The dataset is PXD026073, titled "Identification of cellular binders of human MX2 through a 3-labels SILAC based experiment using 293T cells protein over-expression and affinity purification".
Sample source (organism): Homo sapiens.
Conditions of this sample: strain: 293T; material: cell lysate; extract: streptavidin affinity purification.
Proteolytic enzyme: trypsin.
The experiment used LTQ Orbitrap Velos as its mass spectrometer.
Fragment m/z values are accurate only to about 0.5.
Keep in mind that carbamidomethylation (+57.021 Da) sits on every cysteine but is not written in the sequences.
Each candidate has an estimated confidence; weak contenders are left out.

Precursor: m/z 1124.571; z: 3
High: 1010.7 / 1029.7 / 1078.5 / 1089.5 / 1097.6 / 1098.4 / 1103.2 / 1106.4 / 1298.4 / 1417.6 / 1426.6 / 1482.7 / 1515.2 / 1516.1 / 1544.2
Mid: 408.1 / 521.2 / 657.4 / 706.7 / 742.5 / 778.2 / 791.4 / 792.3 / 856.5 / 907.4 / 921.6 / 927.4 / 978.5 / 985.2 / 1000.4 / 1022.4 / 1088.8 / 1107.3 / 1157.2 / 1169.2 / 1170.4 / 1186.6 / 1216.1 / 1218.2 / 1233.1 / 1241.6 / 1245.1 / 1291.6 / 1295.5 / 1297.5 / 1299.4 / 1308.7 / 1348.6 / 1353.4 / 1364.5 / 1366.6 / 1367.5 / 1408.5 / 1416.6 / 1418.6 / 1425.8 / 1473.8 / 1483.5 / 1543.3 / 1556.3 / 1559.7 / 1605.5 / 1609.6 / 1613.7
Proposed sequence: KPPTFGDASVIALELLNSGYEFDEGSIIFNK
How sure: probable, 90%
Formula: C155H235N35O49 | Explained intensity: 25% | Residues the ladder does not order: K1-V10, I11-E14, L15-N17, G19-Y20, G25-I27, N30-K31
Matched peaks: 1482.7 is b(28)++, 1417.6 is b(27)-NH3++ or b(27)-H2O++, 1298.4 is y(11), 1426.6 is b(14), 1169.2 is y(10), 1556.3 is b(29)++, 1299.4 is y(11) isotope, 521.2 is y(4), 1022.4 is y(9), 1170.4 is y(10) isotope, 1233.1 is b(23)++, 778.2 is y(7), 1408.5 is b(14)-H2O, 1297.5 is b(13) or b(24)++, 1605.5 is y(14), 1000.4 is b(10), 1186.6 is y(21)++, 907.4 is y(8), 408.1 is y(3), 927.4 is b(18)++